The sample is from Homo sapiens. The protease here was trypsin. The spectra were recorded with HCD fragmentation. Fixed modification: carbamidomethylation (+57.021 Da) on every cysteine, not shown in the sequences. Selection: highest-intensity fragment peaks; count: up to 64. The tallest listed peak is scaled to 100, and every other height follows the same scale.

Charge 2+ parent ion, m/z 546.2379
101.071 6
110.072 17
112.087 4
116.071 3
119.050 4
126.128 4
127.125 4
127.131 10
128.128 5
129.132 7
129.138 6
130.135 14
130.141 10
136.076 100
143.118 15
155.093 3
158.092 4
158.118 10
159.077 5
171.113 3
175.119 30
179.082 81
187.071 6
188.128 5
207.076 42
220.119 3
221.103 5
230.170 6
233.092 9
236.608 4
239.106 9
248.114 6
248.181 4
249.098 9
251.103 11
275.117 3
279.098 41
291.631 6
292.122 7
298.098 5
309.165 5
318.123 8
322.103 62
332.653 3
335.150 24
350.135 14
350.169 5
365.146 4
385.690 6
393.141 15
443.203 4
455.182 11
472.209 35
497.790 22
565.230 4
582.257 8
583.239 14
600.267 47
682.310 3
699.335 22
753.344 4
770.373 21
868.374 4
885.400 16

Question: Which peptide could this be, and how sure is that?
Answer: {"[Carbamyl]-YDAVQHCR": 0.99}

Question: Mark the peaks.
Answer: 101.071 [Q immonium], 110.072 [H immonium], 112.087 [R-NH3 immonium], 136.076 [Y immonium], 143.118 [internal AV-CO], 158.092 [y1-NH3], 159.077 [internal DA-CO], 171.113 [internal AV], 175.119 [y1], 179.082 [a1], 187.071 [internal DA], 207.076 [b1], 292.122 [y4-NH3^2+], 298.098 [internal HC], 318.123 [y2-NH3], 322.103 [b2], 335.150 [y2], 350.169 [y5^2+], 365.146 [a3], 385.690 [y6^2+], 393.141 [b3], 443.203 [y7^2+], 455.182 [y3-NH3], 472.209 [y3], 582.257 [y4-H2O], 583.239 [y4-NH3], 600.267 [y4], 682.310 [y5-NH3], 699.335 [y5], 753.344 [y6-NH3], 770.373 [y6], 868.374 [y7-NH3], 885.400 [y7]

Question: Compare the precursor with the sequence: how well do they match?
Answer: Compared with the calculated m/z (546.2380), the error amounts to -0.2 ppm.

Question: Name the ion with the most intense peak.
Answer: m/z 136.076: Y immonium, the immonium ion of tyrosine.

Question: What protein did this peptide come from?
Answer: Choline-phosphate cytidylyltransferase A (PCYT1A, P49585), residues 133 to 140.